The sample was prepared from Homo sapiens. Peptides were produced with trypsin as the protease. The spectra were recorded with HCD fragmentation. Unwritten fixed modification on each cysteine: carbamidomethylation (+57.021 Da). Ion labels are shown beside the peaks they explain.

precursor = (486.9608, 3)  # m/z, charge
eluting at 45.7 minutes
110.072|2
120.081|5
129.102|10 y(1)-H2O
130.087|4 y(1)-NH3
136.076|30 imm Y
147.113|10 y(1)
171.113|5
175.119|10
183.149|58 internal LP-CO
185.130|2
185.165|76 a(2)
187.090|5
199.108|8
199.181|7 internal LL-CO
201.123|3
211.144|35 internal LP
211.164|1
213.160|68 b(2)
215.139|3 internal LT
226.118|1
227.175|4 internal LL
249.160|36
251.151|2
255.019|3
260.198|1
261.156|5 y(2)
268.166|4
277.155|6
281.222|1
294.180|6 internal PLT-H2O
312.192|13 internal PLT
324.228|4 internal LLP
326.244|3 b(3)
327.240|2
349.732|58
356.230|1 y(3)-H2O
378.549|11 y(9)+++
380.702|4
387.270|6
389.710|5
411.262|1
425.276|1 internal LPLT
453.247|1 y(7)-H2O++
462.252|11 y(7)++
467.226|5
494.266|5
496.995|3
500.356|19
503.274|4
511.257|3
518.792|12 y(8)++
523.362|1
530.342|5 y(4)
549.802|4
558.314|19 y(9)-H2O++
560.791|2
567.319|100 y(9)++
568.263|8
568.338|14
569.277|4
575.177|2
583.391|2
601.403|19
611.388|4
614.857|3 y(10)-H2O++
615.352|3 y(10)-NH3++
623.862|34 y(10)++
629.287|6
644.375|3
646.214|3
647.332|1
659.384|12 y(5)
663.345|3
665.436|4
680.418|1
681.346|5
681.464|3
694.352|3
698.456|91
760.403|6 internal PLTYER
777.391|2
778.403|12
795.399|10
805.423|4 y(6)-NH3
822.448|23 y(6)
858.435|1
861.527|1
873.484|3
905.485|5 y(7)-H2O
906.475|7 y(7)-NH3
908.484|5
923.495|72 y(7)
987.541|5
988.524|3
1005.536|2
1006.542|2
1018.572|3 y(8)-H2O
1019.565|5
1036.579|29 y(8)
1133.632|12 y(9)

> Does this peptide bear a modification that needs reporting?
None.

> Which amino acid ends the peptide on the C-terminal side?
That is lysine (K).

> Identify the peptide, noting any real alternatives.
VLLPLTYERINK
Assignment confidence: very strong, 99%